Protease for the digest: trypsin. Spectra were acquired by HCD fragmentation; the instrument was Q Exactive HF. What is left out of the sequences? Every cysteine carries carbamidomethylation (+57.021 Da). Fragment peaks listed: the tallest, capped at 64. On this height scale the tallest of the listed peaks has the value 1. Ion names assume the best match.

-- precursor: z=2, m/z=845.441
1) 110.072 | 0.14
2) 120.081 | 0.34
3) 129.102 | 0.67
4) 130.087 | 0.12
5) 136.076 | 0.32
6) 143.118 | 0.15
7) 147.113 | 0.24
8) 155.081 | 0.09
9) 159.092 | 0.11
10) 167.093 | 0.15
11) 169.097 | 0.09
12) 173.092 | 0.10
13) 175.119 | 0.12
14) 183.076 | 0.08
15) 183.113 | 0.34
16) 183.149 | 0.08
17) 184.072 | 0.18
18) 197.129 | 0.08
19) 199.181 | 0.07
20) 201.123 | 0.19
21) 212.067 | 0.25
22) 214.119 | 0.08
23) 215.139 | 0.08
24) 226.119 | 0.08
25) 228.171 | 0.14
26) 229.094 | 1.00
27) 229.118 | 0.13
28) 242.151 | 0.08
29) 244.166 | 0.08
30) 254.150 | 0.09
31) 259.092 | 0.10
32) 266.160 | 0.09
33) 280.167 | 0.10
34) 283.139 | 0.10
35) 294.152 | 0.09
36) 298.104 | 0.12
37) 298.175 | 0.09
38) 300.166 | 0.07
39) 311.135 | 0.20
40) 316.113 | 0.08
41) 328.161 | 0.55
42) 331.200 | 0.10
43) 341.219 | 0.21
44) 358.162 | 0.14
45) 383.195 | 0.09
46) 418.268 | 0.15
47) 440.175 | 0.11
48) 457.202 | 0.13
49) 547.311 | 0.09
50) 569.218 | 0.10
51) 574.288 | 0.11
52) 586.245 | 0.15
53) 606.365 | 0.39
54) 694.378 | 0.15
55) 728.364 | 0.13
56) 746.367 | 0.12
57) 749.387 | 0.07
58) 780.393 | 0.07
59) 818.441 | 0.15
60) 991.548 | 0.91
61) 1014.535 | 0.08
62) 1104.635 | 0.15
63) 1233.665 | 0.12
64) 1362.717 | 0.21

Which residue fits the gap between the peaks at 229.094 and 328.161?
The peaks are 99.067 apart, matching valine (V) with residue mass 99.068.

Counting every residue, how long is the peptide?
It contains 15 residues.

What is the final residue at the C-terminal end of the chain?
Lysine [K].

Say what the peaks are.
y1 at 147.113, y4 at 418.268, y5 at 547.311, y6 at 694.378, y9 at 991.548, y10 at 1104.635, y11 at 1233.665, y12 at 1362.717, b2 at 229.094, b3 at 328.161, b4 at 457.202, b5 at 586.245, y1-H2O at 129.102, y1-NH3 at 130.087, y2-H2O at 228.171, b2-NH3 at 212.067, b3-NH3 at 311.135, b4-NH3 at 440.175, b5-NH3 at 569.218, a3 at 300.166, int(TA-H2O) at 155.081, int(TA) at 173.092, int(TV-H2O) at 183.113, int(TV) at 201.123, int(NV) at 214.119, int(VE) at 229.118, int(EE) at 259.092, int(PTV-H2O) at 280.167, int(PTV) at 298.175, int(VEE) at 358.162, int(PTVFE) at 574.288, immonium F at 120.081

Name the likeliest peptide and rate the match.
NNVEEIPTVFETAVK
Assignment confidence: 99%

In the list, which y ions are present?
y1, y4, y5, y6, y9, y10, y11 and y12.

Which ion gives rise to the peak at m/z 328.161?
It is b3 at m/z 328.161: the first 3 residues (NNV), charge 1+.

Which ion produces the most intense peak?
mz=229.094; ion=b2; description=the first 2 residues (NN), charge 1+